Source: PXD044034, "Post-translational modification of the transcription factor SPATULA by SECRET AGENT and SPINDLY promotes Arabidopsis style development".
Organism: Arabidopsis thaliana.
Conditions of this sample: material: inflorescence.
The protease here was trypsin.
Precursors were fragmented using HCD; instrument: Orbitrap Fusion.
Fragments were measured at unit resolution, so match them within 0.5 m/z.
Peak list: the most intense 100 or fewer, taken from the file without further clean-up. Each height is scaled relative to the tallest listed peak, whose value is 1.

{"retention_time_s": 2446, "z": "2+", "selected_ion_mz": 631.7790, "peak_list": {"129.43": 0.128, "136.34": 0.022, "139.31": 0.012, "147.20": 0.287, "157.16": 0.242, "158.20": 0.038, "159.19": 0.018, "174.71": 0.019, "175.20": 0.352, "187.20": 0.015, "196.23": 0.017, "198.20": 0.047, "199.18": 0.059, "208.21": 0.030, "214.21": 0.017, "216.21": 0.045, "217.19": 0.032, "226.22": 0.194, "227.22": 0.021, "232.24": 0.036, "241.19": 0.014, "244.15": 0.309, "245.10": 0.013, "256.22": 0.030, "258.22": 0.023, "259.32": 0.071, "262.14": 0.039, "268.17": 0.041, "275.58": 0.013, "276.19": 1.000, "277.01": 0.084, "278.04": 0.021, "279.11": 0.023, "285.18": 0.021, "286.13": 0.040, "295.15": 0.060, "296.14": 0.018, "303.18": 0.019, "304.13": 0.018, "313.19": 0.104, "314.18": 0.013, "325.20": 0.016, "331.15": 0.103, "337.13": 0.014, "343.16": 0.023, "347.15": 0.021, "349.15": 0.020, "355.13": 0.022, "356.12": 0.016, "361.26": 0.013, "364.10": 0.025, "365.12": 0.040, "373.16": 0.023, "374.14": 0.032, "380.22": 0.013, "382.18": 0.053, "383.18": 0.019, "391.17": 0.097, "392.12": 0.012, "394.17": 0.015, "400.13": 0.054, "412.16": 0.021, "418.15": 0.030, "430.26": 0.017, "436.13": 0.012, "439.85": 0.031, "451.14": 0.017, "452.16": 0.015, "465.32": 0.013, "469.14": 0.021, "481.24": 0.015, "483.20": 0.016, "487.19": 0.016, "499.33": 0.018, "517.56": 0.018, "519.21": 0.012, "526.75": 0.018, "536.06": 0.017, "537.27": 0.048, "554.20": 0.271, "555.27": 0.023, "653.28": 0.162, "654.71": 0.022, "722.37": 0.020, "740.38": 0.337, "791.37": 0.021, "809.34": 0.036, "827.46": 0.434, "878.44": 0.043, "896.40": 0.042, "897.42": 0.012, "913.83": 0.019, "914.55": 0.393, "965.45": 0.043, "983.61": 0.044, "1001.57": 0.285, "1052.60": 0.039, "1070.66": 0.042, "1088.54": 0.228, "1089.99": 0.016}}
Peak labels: y(2) +TR (276.19), y(3) +D (391.17), y(4) +Y (554.20), y(5) +V (653.28), y(6) +S (740.38), y(7) +S (827.46), y(8) +S (914.55), y(9) +S (1001.57), b(3) +SSS (262.14), y(2)-H2O (258.22), y(3)-H2O (373.16), y(3)-NH3 (374.14), y(4)-NH3 (537.27), y(6)-H2O (722.37), y(7)-H2O (809.34), y(8)-H2O (896.40), y(9)-H2O (983.61), b(3)-H2O (244.15), b(4)-H2O (331.15), b(5)-H2O (418.15), a(2) (147.20), b(2)-H2O or y(1)-H2O (157.16), y(1) or b(2) (175.20), y(10) or b(11) (1088.54), y(3) M+1 (392.12), y(4) M+1 (555.27)
First choice: SSSSSSSVYDTR
Probability: 99%
PTMs: none | Molecular formula: C49H79N15O24 | Calculated monoisotopic mass: 1261.5422 Da | Bonds covered: 8 of 11 | Peptide ends: one end was not made by the enzyme | Order not shown by the fragments: T11-R12